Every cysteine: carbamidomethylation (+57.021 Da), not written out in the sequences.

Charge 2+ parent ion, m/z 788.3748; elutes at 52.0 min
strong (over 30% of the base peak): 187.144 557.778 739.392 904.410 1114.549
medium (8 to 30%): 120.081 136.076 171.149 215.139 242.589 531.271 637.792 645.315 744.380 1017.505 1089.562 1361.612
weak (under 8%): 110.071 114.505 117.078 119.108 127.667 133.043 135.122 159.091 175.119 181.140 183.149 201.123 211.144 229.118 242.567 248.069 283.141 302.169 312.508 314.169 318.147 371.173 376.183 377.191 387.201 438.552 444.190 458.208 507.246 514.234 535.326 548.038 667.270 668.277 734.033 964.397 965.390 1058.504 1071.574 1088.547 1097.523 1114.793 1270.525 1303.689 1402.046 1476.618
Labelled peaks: {"175.12": "y1", "531.27": "y4", "645.32": "y5", "744.38": "y6", "904.41": "y7", "1017.51": "y8", "1114.55": "y9", "557.78": "y9(2+)", "637.79": "y10(2+)", "1361.61": "y11", "215.14": "b2", "302.17": "b3", "1097.52": "y9-17", "444.19": "b4-18", "187.14": "a2", "183.15": "int PL-28", "201.12": "int LS", "211.14": "int PL", "248.07": "int SC", "371.17": "int CPL", "458.21": "int LSCP", "133.04": "C(cam) immonium"}
Top hit: TLSCPLCVNPVCR, 0.99
PTMs: only the fixed ones; Formula: C64H110N20O20S3; Theoretical neutral mass: 1574.7367 Da; Bonds covered: 9 of 12; Protein match: Ferrochelatase, mitochondrial (FECH, P22830); Residues: 400-412; Taxon: Homo sapiens; Order not shown by the fragments: T1-L2, P10-C12

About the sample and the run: Source organism: Homo sapiens. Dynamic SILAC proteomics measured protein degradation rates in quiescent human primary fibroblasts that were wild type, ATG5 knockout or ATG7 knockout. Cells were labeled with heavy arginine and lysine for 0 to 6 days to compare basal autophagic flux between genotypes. Experimental condition: strain: HCA2-hTert; material: primary fibroblasts; genotype: ATG7 knockout; treatment: heavy SILAC labeling (13C6 Arg, 13C6 Lys); time: 4 days of labeling; medium: SILAC MEM with 15% dialyzed FBS; setting: confluent quiescent culture. The technique used to fragment the peptides was HCD.